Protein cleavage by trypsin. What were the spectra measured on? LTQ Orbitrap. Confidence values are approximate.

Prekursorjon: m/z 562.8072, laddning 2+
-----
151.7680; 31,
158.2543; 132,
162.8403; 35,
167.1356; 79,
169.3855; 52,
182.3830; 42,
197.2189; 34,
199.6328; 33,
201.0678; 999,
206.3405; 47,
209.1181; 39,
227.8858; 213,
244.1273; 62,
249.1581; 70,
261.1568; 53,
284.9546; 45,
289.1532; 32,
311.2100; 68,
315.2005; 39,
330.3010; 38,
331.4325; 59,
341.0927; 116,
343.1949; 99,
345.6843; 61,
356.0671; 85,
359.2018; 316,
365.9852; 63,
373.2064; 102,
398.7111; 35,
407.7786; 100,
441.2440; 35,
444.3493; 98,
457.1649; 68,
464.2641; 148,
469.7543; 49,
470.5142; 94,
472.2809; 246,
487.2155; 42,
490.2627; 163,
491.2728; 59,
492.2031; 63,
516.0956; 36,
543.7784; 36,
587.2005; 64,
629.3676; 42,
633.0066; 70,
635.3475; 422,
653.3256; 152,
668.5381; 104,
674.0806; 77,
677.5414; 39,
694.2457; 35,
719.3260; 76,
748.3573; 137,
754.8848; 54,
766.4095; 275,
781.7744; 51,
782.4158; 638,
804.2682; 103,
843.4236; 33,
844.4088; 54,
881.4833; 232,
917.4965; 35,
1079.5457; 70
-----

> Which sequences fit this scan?
  SGVVFYLPSR [confident, 99%]

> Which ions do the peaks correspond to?
y3	359.2018
y4	472.2809
y5	635.3475
y6	782.4158
y7	881.4833
y7++	441.2440
b3	244.1273
b4	343.1949
b5	490.2627
b6	653.3256
b7	766.4095
a4	315.2005

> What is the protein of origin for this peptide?
Apolipophorins (A0A8R2AHC4), residues 2144 to 2153 (not unique: other genes encoding it, 2).

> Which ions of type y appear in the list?
y3, y4, y5, y6 and y7.

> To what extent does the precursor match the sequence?
Calculation gives m/z 562.8086, hence an error of -2.4 ppm.